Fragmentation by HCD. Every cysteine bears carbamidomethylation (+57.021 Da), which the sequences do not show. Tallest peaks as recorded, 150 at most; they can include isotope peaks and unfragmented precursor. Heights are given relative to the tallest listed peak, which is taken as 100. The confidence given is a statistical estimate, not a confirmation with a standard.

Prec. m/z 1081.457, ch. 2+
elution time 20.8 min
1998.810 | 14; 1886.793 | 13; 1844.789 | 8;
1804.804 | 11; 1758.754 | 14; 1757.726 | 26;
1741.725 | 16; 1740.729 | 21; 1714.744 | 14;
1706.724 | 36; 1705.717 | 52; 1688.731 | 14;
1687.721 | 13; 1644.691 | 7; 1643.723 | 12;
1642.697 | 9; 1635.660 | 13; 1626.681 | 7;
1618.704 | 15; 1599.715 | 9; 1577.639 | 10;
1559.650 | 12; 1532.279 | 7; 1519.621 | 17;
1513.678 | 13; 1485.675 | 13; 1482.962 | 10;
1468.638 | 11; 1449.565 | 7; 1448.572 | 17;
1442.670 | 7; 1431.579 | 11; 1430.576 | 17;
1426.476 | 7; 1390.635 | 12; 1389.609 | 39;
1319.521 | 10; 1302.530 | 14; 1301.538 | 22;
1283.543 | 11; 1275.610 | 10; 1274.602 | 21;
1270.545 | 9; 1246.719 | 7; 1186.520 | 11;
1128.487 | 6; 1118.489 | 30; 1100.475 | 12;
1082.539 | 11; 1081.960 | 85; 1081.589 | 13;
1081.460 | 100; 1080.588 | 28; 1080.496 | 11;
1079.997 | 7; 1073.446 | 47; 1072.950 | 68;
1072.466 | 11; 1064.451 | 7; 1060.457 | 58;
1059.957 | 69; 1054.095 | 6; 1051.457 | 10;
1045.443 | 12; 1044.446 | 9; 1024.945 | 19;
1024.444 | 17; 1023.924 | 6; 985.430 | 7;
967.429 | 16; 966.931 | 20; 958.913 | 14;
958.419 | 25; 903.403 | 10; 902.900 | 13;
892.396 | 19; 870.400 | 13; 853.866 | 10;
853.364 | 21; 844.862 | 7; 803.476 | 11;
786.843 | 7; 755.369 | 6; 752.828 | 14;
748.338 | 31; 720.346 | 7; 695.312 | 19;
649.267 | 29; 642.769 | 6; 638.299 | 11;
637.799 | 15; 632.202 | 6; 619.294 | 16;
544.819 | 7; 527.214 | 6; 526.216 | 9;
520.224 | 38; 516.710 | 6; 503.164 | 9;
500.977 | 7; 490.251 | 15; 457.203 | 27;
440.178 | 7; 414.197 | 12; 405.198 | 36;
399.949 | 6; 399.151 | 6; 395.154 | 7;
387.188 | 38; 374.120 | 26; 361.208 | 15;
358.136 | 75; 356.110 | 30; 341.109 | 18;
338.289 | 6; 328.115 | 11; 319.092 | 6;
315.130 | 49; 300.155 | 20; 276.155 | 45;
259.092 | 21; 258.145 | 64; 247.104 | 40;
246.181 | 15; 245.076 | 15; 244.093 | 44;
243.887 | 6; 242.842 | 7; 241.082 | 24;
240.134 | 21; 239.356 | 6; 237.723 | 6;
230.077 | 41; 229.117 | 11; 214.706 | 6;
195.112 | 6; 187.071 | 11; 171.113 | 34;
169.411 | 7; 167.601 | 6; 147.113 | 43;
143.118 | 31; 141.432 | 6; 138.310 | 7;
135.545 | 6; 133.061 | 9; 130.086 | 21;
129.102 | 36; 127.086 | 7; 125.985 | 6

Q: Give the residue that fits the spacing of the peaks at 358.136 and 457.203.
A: The step is 99.067; valine (V) has residue mass 99.068 and matches it.

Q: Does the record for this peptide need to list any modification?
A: Yes, it bears carbamylation on the N-terminus.

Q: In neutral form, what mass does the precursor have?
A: Applying (m/z − 1.00728) × 2 yields 2160.899 Da.

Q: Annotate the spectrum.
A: 147.113 (y1), 276.155 (y2), 405.198 (y3), 520.224 (y4), 649.267 (y5), 748.338 (y6), 892.396 (y8), 1118.489 (y10), 1274.602 (y11), 637.799 (y11^2), 1389.609 (y12), 695.312 (y12^2), 752.828 (y13^2), 1618.704 (y14), 1705.717 (y15), 853.364 (y15^2), 1804.804 (y16), 902.900 (y16^2), 966.931 (y17^2), 1024.444 (y18^2), 230.077 (b2), 358.136 (b3), 457.203 (b4), 1044.446 (b9), 1270.545 (b11), 1513.678 (b14), 1642.697 (b15), 1757.726 (b16), 1886.793 (b17), 129.102 (y1-H2O), 130.086 (y1-NH3), 258.145 (y2-H2O), 387.188 (y3-H2O), 1100.475 (y10-H2O), 1687.721 (y15-H2O), 844.862 (y15-NH3^2), 958.419 (y17-NH3^2), 341.109 (b3-NH3), 440.178 (b4-NH3), 526.216 (b5-H2O), 1740.729 (b16-NH3), 1998.810 (b18-NH3), 1072.466 (precursor-H2O^2), 1072.950 (precursor-NH3^2), 1081.460 (precursor^2), 187.071 (internal EG), 229.117 (internal VE), 241.082 (internal EE-H2O), 244.093 (internal DQ), 245.076 (internal ED), 259.092 (internal EE), 356.110 (internal EDE-H2O), 374.120 (internal EDE), 503.164 (internal EDEE), 527.214 (b5-H2O isotope), 638.299 (y11^2 isotope), 853.866 (y15^2 isotope), 903.403 (y16^2 isotope), 958.913 (y17-NH3^2 isotope), 967.429 (y17^2 isotope), 1024.945 (y18^2 isotope), 1045.443 (b9 isotope), 1073.446 (precursor-NH3^2 isotope), 1081.960 (precursor^2 isotope), 1275.610 (y11 isotope), 1688.731 (y15-H2O isotope), 1706.724 (y15 isotope), 1741.725 (b16-NH3 isotope)

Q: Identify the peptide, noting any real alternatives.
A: [Carbamyl]-ADQVSNDDRPEGSVEDEEK
How sure: 0.99
Alternatives: -